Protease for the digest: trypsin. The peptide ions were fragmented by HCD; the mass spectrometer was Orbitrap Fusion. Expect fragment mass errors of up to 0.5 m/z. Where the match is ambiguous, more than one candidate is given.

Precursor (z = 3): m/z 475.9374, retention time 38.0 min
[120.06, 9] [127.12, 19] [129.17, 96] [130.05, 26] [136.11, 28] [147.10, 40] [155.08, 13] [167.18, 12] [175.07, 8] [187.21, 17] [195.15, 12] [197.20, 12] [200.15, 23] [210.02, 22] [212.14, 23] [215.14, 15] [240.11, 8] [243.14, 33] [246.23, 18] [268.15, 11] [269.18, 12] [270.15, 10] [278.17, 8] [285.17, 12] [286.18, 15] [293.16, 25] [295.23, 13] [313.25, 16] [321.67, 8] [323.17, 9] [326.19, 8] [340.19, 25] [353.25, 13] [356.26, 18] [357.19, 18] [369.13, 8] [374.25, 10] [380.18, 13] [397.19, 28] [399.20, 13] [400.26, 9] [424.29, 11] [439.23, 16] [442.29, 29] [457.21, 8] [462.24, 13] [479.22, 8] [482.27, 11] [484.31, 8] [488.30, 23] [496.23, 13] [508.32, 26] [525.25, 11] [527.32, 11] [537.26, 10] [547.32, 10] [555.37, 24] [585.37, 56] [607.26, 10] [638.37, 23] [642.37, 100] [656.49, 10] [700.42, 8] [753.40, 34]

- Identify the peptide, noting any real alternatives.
  AKIELTQGPNQVK
How sure: 99%

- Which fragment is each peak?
  642.37 [y(6)], 129.17 [y(1)-18], 585.37 [y(5)], 147.10 [y(1)], 753.40 [y(7)-17], 442.29 [b(4)], 555.37 [b(5)], 200.15 [b(2)], 488.30 [y(4)], 356.26 [y(3)-18], 246.23 [y(2)], 313.25 [b(3)], 295.23 [b(3)-18], 424.29 [b(4)-18], 374.25 [y(3)], 656.49 [b(6)], 321.67 [y(6)^2], 278.17 [b(5)^2]

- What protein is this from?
  Uncharacterized protein (AB1Y20_016722, A0AB34IBW7), residues 191 to 203.

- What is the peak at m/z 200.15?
  At m/z 200.15 the ion is b(2), which denotes the first 2 residues (AK), charge 1+.

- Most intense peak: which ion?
  The peak at m/z 642.37 belongs to y(6), i.e. the last 6 residues (GPNQVK), charge 1+.

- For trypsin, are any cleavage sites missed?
  1; cleavage was missed after K2.